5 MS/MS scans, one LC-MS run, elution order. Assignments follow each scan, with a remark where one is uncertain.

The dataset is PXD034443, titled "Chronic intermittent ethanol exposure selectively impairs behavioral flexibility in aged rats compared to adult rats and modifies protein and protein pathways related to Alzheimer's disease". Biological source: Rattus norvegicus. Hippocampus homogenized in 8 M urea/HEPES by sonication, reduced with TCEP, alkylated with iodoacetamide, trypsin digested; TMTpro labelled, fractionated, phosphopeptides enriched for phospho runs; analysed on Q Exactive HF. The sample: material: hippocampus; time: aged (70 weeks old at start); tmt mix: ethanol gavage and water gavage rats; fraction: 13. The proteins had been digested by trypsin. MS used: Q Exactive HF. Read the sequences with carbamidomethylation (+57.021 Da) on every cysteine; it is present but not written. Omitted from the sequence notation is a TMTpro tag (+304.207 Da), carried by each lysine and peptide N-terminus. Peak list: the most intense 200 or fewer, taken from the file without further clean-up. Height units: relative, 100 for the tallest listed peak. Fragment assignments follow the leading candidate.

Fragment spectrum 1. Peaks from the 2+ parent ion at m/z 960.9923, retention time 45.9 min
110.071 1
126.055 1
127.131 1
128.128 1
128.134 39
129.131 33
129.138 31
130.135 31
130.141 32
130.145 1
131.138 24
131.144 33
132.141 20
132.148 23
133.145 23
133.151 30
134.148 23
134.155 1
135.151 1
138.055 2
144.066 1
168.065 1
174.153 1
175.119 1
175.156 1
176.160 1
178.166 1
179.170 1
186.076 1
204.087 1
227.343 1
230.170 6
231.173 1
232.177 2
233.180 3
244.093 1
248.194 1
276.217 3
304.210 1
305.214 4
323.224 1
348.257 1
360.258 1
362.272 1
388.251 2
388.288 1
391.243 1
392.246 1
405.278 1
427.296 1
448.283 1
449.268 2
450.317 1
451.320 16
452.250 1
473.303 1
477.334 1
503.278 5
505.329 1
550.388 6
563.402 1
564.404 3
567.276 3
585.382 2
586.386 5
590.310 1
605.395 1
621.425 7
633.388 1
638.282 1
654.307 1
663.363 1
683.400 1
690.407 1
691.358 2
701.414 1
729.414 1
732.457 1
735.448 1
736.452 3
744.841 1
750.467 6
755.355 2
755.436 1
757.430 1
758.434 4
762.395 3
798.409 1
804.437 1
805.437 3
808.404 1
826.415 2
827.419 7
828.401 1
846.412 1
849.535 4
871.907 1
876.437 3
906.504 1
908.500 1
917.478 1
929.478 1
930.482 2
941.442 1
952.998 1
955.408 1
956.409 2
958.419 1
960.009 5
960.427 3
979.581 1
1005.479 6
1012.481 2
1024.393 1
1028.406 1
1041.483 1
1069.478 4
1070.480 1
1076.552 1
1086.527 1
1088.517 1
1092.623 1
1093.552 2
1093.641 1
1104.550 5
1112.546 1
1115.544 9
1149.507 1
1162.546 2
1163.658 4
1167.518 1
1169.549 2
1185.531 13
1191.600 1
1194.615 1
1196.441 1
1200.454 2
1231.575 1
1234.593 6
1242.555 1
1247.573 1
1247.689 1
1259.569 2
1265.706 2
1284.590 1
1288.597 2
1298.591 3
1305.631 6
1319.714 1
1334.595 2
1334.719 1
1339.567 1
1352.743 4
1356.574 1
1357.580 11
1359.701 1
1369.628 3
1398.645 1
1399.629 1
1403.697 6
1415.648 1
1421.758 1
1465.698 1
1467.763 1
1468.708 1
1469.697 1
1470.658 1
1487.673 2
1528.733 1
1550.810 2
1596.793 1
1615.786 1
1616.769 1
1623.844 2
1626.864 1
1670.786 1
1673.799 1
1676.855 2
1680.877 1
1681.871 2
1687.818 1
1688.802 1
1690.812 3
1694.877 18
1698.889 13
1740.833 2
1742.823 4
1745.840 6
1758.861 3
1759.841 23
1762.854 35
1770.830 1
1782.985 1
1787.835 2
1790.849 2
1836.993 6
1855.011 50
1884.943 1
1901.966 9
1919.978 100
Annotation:
- 127.131: tag reporter
- 128.128: tag reporter
- 128.134: tag reporter
- 129.131: tag reporter
- 129.138: tag reporter
- 130.135: tag reporter
- 130.141: tag reporter
- 130.145: tag reporter
- 131.138: tag reporter
- 131.144: tag reporter
- 132.141: tag reporter
- 132.148: tag reporter
- 133.145: tag reporter
- 133.151: tag reporter
- 134.148: tag reporter
- 134.155: tag reporter
- 135.151: tag reporter
- 305.214: intact tag
- 392.246: b1
- 451.320: y1
- 477.334: a2
- 505.329: b2
- 564.404: y2
- 605.395: a3
- 633.388: b3
- 690.407: b4
- 736.452: y4
- 827.419: b5
- 908.500: y6
- 1076.552: y8-H2O
- 1167.518: b9-H2O
- 1185.531: b9
- 1231.575: y9
- 1242.555: b10
- 1288.597: y10
- 1339.567: b11-H2O
- 1357.580: b11
- 1398.645: y11-H2O
- 1399.629: y11-NH3
- 1470.658: b12
Suggested sequence: SIQGDGEGDGDLK + a sodium ion in place of a proton (+21.982 Da) (site open)
Assignment confidence: 0.40

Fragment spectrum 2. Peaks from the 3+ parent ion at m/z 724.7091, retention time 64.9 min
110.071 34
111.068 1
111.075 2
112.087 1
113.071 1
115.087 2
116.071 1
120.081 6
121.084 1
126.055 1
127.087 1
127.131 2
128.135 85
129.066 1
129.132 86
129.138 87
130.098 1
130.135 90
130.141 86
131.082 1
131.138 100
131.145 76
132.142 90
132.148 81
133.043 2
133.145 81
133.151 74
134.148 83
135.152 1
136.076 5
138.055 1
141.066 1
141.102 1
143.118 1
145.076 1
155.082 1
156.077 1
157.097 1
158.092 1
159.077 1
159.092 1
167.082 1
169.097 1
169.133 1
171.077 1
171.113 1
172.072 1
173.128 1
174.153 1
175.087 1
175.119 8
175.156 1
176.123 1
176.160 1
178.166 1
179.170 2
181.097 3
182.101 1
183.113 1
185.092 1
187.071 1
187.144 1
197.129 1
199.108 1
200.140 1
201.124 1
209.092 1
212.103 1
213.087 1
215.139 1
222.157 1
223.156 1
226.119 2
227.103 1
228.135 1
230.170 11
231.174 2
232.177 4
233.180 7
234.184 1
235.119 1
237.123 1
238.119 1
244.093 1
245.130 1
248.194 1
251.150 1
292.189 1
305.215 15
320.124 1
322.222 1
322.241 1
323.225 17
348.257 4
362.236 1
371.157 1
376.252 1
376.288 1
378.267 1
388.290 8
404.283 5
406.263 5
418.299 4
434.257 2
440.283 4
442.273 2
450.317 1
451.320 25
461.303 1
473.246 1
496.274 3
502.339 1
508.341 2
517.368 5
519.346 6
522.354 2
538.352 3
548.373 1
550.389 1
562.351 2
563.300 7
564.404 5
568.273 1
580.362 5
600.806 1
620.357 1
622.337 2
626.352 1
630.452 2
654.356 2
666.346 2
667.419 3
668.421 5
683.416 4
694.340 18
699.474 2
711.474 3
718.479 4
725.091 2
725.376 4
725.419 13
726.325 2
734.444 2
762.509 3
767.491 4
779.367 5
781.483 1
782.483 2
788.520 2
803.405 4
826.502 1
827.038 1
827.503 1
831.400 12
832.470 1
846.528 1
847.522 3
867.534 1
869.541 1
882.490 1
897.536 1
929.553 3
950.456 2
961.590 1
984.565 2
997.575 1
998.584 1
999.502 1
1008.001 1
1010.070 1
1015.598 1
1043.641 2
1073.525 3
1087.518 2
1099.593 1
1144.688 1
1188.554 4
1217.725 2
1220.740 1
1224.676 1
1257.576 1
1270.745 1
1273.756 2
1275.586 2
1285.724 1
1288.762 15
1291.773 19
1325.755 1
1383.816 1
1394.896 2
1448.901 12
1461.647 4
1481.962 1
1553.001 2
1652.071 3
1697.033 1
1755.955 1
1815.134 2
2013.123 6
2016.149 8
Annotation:
- 110.071: imm(H)
- 111.075: imm(H) 13C
- 120.081: imm(F)
- 121.084: imm(F) 13C
- 127.131: tag reporter
- 128.135: tag reporter
- 129.132: tag reporter
- 129.138: tag reporter
- 130.135: tag reporter
- 130.141: tag reporter
- 131.138: tag reporter
- 131.145: tag reporter
- 132.142: tag reporter
- 132.148: tag reporter
- 133.145: tag reporter
- 133.151: tag reporter
- 134.148: tag reporter
- 135.152: tag reporter
- 305.215: intact tag
- 406.263: a1
- 434.257: b1
- 451.320: y1
- 563.300: b2
- 564.404: y2
- 666.346: a3
- 694.340: b3
- 711.474: y3
- 803.405: a4
- 826.502: y4
- 831.400: b4
- 897.536: y5
- 984.565: y6
- 1073.525: b6
- 1099.593: y7
- 1188.554: b7
- 1257.576: b8-H2O
- 1275.586: b8
- 1461.647: b10
Suggested sequence: EEMHLEDSAN[Deamidated]FIK
Assignment confidence: 0.95
Modified residues: deamidation on N10; Theoretical neutral mass: 2171.1066 Da; Backbone bonds with an ion: 11 of 12

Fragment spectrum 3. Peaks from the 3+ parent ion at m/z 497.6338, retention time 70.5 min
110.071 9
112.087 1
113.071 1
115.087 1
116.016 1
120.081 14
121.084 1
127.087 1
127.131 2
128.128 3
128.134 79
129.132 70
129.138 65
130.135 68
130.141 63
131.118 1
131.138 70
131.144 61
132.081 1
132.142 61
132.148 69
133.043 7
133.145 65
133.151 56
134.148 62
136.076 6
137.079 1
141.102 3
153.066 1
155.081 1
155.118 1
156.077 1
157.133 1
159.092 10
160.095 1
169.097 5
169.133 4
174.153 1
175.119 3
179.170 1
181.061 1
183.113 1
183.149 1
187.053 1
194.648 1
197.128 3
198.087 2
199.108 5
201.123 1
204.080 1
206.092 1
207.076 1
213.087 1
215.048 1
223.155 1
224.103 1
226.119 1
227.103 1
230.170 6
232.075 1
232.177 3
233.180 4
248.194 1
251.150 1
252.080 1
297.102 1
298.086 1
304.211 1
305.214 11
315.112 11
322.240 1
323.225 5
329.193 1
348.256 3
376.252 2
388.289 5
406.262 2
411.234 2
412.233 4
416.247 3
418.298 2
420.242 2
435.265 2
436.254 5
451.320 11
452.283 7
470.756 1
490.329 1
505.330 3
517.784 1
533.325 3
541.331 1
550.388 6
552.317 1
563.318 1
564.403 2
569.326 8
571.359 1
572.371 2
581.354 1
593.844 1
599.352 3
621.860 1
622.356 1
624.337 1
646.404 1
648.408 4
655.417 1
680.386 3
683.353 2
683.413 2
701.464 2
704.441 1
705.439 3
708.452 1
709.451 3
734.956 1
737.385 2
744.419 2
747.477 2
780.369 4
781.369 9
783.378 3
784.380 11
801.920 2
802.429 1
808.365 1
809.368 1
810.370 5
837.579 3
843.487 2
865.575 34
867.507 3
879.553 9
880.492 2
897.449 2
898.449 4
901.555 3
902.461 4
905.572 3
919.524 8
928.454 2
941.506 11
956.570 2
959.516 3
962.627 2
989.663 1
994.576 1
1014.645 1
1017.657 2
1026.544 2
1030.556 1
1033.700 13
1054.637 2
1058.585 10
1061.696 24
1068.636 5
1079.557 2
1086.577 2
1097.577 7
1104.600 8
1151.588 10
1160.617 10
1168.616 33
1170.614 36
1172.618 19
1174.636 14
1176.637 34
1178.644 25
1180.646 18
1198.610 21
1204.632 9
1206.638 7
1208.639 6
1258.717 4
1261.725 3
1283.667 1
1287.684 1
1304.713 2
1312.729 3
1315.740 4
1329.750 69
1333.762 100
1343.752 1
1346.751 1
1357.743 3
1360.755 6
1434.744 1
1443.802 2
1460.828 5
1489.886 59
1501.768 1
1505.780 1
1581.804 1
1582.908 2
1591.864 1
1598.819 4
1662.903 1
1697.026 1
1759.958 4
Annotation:
- 127.131: tag reporter
- 128.128: tag reporter
- 128.134: tag reporter
- 129.132: tag reporter
- 129.138: tag reporter
- 130.135: tag reporter
- 130.141: tag reporter
- 131.138: tag reporter
- 131.144: tag reporter
- 132.142: tag reporter
- 132.148: tag reporter
- 133.145: tag reporter
- 133.151: tag reporter
- 134.148: tag reporter
- 305.214: intact tag
- 436.254: b1
- 451.320: y1
- 550.388: y2
- 648.408: b3
- 744.419: y4
- 747.477: b4
- 843.487: y5
- 941.506: b6
- 956.570: y6
Suggested sequence: MVLVGDVK, carrying a sodium ion in place of a proton (+21.982 Da) at an undetermined site
Assignment confidence: 0.40

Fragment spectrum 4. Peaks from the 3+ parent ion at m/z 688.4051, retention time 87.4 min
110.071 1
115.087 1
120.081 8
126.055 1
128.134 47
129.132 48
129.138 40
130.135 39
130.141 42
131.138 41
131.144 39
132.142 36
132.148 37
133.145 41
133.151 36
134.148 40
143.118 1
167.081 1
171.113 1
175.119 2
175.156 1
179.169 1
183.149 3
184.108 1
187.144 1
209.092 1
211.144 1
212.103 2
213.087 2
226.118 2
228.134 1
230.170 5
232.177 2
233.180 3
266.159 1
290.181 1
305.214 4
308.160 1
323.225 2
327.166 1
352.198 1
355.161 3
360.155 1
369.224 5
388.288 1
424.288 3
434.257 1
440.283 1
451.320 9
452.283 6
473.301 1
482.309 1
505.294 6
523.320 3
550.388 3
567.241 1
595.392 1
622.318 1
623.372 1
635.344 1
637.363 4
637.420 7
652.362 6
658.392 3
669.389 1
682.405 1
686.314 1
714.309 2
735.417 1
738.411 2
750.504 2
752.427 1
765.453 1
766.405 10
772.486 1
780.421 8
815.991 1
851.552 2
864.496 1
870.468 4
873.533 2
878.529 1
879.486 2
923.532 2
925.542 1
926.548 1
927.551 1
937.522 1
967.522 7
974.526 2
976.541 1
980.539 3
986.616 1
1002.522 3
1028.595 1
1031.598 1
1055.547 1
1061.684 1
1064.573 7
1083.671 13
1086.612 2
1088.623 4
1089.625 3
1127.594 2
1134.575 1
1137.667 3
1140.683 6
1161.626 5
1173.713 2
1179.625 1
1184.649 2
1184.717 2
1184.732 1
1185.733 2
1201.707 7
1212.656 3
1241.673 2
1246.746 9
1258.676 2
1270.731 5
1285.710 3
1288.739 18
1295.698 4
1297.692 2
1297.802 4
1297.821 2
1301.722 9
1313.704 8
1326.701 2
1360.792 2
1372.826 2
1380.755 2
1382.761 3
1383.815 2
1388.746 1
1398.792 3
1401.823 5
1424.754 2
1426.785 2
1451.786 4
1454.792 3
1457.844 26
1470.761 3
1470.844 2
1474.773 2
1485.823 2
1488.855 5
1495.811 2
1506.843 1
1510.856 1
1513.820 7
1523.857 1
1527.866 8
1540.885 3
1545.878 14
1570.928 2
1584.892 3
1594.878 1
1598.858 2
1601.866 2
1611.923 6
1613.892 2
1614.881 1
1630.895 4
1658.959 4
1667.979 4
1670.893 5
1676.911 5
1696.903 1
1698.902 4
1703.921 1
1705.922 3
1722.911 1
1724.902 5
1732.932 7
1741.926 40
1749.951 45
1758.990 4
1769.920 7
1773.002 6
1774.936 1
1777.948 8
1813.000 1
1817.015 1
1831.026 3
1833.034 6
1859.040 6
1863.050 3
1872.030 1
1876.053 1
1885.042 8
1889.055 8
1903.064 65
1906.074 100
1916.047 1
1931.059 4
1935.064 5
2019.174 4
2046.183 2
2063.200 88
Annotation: no assignments
Suggested sequence: unknown

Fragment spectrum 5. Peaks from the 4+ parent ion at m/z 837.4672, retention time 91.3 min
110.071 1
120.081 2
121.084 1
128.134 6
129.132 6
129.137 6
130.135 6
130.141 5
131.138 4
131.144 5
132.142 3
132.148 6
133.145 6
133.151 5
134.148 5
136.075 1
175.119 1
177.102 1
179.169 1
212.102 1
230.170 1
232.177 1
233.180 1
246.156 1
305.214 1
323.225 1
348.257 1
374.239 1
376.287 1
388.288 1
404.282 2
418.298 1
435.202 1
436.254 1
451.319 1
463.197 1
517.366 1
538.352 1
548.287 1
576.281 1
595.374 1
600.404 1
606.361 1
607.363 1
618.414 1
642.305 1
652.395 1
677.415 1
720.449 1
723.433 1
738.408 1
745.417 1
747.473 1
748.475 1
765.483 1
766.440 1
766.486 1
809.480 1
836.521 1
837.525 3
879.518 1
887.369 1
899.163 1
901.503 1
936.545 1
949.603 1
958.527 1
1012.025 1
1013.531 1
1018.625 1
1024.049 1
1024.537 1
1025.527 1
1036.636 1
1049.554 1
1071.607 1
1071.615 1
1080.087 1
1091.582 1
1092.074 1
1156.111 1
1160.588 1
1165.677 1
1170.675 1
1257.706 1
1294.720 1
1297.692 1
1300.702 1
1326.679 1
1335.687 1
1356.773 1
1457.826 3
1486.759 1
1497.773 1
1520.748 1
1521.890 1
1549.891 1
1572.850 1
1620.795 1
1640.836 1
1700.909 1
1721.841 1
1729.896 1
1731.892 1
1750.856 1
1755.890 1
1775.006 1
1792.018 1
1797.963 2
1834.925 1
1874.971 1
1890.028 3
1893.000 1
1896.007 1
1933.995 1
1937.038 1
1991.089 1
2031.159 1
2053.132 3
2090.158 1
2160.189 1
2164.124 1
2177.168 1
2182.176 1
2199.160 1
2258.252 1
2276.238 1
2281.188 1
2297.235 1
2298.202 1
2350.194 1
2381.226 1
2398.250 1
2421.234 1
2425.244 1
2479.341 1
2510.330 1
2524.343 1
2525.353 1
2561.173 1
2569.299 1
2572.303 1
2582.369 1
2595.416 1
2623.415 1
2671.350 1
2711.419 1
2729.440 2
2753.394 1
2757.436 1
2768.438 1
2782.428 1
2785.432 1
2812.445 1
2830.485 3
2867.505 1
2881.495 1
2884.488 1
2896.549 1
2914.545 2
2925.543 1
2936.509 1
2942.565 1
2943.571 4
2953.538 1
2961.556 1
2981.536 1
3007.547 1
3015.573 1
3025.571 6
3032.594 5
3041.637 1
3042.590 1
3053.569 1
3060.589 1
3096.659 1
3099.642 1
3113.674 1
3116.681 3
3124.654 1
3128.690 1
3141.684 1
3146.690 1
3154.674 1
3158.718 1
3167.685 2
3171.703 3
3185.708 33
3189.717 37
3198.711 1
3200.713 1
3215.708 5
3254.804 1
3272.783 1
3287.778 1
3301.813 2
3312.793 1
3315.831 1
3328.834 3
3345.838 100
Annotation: no assignments
Suggested sequence: no reliable match